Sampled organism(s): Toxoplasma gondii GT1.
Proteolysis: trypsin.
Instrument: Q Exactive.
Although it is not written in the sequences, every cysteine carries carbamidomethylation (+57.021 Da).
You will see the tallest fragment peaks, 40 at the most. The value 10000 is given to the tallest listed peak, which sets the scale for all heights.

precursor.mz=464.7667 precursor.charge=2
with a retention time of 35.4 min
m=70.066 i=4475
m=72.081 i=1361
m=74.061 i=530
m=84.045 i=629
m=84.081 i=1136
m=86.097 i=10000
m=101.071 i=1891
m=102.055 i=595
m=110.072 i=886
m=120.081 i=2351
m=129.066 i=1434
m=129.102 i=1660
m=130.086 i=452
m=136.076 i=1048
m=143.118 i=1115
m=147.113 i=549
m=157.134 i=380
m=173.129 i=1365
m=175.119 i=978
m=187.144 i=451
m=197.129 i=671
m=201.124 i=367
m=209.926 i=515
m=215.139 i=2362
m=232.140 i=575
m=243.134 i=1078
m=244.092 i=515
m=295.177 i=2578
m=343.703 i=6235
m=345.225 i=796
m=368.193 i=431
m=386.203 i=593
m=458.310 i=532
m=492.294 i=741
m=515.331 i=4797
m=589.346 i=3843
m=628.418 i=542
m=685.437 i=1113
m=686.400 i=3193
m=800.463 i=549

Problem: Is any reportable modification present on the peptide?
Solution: No modifications to list.

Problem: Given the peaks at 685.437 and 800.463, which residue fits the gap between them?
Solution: That is a gap of 115.026, so it matches aspartate (D) (residue mass 115.027).

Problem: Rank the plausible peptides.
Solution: GADGLGLLGR
Conf.: almost certain, 99%

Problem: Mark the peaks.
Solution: 86.10 = immonium L/I | 515.33 = y5 | 101.07 = a2 | 129.07 = b2 | 685.44 = y7 | 175.12 = y1 | 345.23 = y3 | 232.14 = y2 | 800.46 = y8 | 628.42 = y6 | 458.31 = y4 | 244.09 = b3